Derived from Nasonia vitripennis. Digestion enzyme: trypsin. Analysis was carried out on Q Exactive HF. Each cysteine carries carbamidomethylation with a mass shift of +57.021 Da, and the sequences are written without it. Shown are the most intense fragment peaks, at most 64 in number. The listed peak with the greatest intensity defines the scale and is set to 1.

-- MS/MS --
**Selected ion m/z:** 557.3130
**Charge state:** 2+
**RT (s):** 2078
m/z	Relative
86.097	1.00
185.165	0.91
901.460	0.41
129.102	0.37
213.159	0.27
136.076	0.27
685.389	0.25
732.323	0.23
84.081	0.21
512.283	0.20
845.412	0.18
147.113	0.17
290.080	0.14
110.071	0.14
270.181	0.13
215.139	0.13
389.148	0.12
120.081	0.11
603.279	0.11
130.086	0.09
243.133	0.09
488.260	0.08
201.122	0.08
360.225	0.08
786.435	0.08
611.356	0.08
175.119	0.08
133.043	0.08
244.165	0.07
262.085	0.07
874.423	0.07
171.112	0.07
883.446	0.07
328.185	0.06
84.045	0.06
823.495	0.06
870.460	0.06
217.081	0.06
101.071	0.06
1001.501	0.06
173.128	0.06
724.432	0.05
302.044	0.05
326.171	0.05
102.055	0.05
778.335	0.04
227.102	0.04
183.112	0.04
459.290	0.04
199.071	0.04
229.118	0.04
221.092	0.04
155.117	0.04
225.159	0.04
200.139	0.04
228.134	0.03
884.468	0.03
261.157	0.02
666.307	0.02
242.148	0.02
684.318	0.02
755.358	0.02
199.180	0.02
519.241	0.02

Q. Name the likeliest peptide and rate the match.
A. VIDTPEVAAAK
Match probability: 0.99

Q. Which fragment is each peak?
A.
m/z 147.11: y1
m/z 360.23: y4
m/z 459.29: y5
m/z 685.39: y7
m/z 786.44: y8
m/z 901.46: y9
m/z 213.16: b2
m/z 328.19: b3
m/z 129.10: y1-H2O
m/z 130.09: y1-NH3
m/z 200.14: y2-H2O
m/z 201.12: y2-NH3
m/z 883.45: y9-H2O
m/z 185.17: a2
m/z 199.07: int. DT-H2O
m/z 217.08: int. DT
m/z 227.10: int. PE
m/z 229.12: int. ID
m/z 242.15: int. VAA
m/z 326.17: int. PEV
m/z 84.05: imm(E-H2O)
m/z 84.08: imm(K-NH3)
m/z 86.10: imm(L/I)
m/z 102.06: imm(E)
Probable co-eluting peptide: LGVIEDAQNR [z=2] - b2 171.11, y1 175.12, b3 270.18, y4 488.26, y5 603.28, y6 732.32, y7 845.41, y9 1001.50